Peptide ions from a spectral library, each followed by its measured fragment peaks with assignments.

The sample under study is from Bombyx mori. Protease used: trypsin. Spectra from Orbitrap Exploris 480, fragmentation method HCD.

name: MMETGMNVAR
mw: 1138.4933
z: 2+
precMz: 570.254
mzs: [120.08, 129.10, 130.09, 136.08, 142.07, 147.11, 153.10, 158.09, 170.06, 175.12, 176.11, 181.10, 185.09, 187.09, 188.09, 190.07, 193.06, 200.10, 213.09, 215.09, 221.13, 229.13, 233.10, 235.09, 244.17, 245.10, 246.16, 261.09, 263.09, 294.18, 303.11, 325.15, 345.22, 392.13, 413.22, 413.72, 442.24, 445.22, 445.72, 457.25, 459.27, 532.26, 541.34, 590.31, 607.30, 614.26, 645.33, 646.34, 647.33, 704.36, 728.37, 729.38, 730.37, 731.36, 748.38, 793.37, 823.38, 825.42, 826.43, 859.41, 877.42, 890.42, 990.45, 1008.46]
intensities: [11, 9, 3, 9, 18, 7, 3, 3, 3, 22, 7, 4, 3, 73, 3, 12, 8, 4, 4, 4, 7, 3, 7, 65, 16, 4, 9, 9, 24, 3, 3, 3, 5, 6, 4, 8, 3, 5, 13, 3, 11, 3, 6, 8, 4, 3, 7, 8, 42, 3, 3, 5, 3, 3, 69, 4, 3, 4, 8, 18, 100, 5, 4, 32]
ion: [null, null, null, null, null, null, null, "y1-NH3+", null, "y1+", null, null, null, null, null, null, null, null, null, null, null, "y2-NH3+", "internal-ME-CO", "a2+", null, null, "y2+", "internal-ME", "b2+", null, "internal-GMN", null, "y3+", "b3+", null, null, "y4-NH3+", null, null, null, "y4+", null, null, "y5+", null, null, null, null, "y6+", null, null, null, "y7-H2O+", "y7-NH3+", "y7+", null, null, null, null, "y8-H2O+", "y8+", null, "y9-H2O+", "y9+"]
Match confidence: very high, 99%